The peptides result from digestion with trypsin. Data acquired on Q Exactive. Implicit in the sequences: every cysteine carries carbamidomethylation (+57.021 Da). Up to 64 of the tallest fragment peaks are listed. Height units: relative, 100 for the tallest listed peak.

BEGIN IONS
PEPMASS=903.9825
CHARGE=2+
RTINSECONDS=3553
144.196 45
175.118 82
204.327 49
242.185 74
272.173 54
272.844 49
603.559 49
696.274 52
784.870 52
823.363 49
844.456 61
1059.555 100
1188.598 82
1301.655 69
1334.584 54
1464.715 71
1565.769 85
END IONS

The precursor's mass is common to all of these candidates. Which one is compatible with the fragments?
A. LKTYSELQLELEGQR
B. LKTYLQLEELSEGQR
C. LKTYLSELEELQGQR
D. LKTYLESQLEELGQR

Best fit: D
Matched b and y ions per candidate: 6 for A, 6 for B, 6 for C and 8 for D.

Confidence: 0.99
Peaks accounted for: 175.118 (y_1), 242.185 (b_2), 844.456 (y_7), 1059.555 (y_9), 1188.598 (y_10), 1301.655 (y_11), 1464.715 (y_12), 1565.769 (y_13)